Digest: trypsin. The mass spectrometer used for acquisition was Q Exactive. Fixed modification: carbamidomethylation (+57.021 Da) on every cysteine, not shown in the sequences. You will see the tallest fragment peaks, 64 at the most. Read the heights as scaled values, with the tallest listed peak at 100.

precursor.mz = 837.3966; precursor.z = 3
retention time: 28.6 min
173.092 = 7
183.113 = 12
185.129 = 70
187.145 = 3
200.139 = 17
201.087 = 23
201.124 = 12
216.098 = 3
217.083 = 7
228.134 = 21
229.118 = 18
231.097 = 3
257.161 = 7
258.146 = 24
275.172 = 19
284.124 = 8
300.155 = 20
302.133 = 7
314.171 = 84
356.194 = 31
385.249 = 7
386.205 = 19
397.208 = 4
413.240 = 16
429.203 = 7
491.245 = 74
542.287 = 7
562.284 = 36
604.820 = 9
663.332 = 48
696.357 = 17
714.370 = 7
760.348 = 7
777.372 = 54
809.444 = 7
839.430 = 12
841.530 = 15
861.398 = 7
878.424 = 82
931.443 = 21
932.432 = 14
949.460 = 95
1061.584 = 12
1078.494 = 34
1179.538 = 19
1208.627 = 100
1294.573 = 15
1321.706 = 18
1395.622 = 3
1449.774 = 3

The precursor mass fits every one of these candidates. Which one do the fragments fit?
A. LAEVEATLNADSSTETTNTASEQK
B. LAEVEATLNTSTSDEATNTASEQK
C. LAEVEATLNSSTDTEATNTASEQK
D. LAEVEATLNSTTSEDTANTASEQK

Option C: LAEVEATLNSSTDTEATNTASEQK.

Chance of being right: 0.99
Assignments:
y2: 275.172
y4: 491.245
y5: 562.284
y6: 663.332
y7: 777.372
y8: 878.424
y9: 949.460
y10: 1078.494
y11: 1179.538
y12: 1294.573
y13: 1395.622
b2: 185.129
b3: 314.171
b4: 413.240
b5: 542.287
b7: 714.370
y2-H2O: 257.161
y2-NH3: 258.146
y3-H2O: 386.205
y7-NH3: 760.348
y8-NH3: 861.398
y9-H2O: 931.443
y9-NH3: 932.432
b7-H2O: 696.357
b8-H2O: 809.444
internal-AT: 173.092
internal-LN-CO: 200.139
internal-AE: 201.087
internal-EV-CO: 201.124
internal-TN: 216.098
internal-TD: 217.083
internal-LN: 228.134
internal-EV: 229.118
internal-TE: 231.097
internal-EAT-H2O: 284.124
internal-AEV: 300.155
internal-EAT: 302.133